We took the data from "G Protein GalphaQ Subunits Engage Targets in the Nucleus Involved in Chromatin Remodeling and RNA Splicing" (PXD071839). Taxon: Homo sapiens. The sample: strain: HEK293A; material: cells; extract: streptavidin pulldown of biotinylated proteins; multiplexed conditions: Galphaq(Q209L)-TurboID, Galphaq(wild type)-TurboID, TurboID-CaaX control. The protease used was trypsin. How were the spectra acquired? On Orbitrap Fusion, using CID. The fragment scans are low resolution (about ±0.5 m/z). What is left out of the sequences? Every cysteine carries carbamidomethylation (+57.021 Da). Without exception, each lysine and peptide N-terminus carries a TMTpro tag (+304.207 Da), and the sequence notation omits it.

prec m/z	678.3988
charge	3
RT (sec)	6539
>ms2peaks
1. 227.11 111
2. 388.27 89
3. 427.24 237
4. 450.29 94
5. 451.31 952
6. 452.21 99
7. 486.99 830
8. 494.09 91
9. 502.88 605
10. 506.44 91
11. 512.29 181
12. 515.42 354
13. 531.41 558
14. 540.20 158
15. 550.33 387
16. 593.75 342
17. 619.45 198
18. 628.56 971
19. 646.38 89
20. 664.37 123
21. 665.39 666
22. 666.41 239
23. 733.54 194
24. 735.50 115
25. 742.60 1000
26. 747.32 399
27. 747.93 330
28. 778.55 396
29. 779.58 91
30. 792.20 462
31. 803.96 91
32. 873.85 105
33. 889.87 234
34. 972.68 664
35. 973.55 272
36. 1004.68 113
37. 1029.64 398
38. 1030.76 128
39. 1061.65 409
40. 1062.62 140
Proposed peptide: GADVPEIPGDLTLK
Certainty: outside chance, 30%
Alternative assignments: HAAQCVGRAIR[Deamidated]GK (outside chance, 25%); HAAQCVGRAIRGK isolated at M+1 (outside chance, 10%)
Observed mass: 2032.175 Da
Fragment ions (top candidate): b10++ = 628.56; y1 = 451.31; y3 = 665.39; b13++ = 792.20; y4 = 778.55; y3 13C = 666.41; b10-H2O++ or a4 = 619.45; b12++ = 735.50; y1 13C = 452.21; y4 13C = 779.58; b7++ = 494.09